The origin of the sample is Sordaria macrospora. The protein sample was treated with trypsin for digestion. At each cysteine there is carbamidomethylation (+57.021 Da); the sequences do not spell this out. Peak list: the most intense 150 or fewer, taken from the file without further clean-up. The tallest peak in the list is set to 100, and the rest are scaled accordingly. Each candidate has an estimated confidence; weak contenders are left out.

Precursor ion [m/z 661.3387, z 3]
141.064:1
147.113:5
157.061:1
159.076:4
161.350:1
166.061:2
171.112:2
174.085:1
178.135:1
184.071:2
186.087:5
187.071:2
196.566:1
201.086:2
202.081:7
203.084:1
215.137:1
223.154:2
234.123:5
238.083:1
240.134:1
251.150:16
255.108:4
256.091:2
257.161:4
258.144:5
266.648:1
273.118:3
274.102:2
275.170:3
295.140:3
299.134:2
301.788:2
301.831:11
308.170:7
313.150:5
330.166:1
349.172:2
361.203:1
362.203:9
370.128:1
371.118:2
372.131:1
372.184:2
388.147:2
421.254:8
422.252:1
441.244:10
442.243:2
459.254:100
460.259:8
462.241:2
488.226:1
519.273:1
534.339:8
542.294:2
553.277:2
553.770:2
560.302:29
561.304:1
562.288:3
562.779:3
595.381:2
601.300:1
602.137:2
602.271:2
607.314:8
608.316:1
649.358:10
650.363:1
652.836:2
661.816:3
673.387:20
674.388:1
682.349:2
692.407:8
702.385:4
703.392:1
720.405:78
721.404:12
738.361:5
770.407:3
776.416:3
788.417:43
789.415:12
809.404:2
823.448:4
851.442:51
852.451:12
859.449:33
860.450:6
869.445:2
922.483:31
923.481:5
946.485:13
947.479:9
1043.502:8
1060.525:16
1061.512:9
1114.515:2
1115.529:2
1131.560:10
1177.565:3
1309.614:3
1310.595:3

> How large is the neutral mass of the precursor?
Neutral mass = 3 × (m/z − 1.00728) = 1980.994 Da.

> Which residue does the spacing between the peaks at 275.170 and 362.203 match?
A difference of 87.033 is observed; it matches serine (S), residue mass 87.032.

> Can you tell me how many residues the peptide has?
It has 19 residues.

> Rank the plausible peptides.
LHGLLDAMANSADLTPSQK 0.99

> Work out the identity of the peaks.
147.113 -> y1 | 275.170 -> y2 | 362.203 -> y3 | 459.254 -> y4 | 560.302 -> y5 | 673.387 -> y6 | 788.417 -> y7 | 859.449 -> y8 | 946.485 -> y9 | 1060.525 -> y10 | 1131.560 -> y11 | 251.150 -> b2 | 308.170 -> b3 | 421.254 -> b4 | 534.339 -> b5 | 649.358 -> b6 | 720.405 -> b7 | 851.442 -> b8 | 922.483 -> b9 | 562.288 -> b11++ | 1309.614 -> b13 | 257.161 -> y2-H2O | 258.144 -> y2-NH3 | 441.244 -> y4-H2O | 542.294 -> y5-H2O | 770.407 -> y7-H2O | 1043.502 -> y10-NH3 | 702.385 -> b7-H2O | 553.277 -> b11-H2O++ | 553.770 -> b11-NH3++ | 1177.565 -> b12-NH3 | 223.154 -> a2 | 692.407 -> a7 | 823.448 -> a8 | 141.064 -> internal SA-H2O | 159.076 -> internal SA | 171.112 -> internal GL | 174.085 -> internal NS-CO | 184.071 -> internal NS-H2O | 186.087 -> internal AN | 187.071 -> internal DA | 202.081 -> internal NS | 203.084 -> internal AM | 215.137 -> internal LT | 255.108 -> internal ANS-H2O | 256.091 -> internal SAD-H2O | 273.118 -> internal ANS | 274.102 -> internal SAD | 295.140 -> internal PSQ-H2O | 313.150 -> internal PSQ | 330.166 -> internal DLT | 388.147 -> internal NSAD | 460.259 -> y4 isotope | 561.304 -> y5 isotope | 650.363 -> b6 isotope | 674.388 -> y6 isotope | 703.392 -> b7-H2O isotope | 721.404 -> b7 isotope | 789.415 -> y7 isotope | 852.451 -> b8 isotope | 860.450 -> y8 isotope | 923.481 -> b9 isotope

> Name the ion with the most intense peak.
m/z 459.254 is assigned as y4, that is, the last 4 residues (PSQK), charge 1+.

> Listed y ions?
y1, y2, y3, y4, y5, y6, y7, y8, y9, y10 and y11.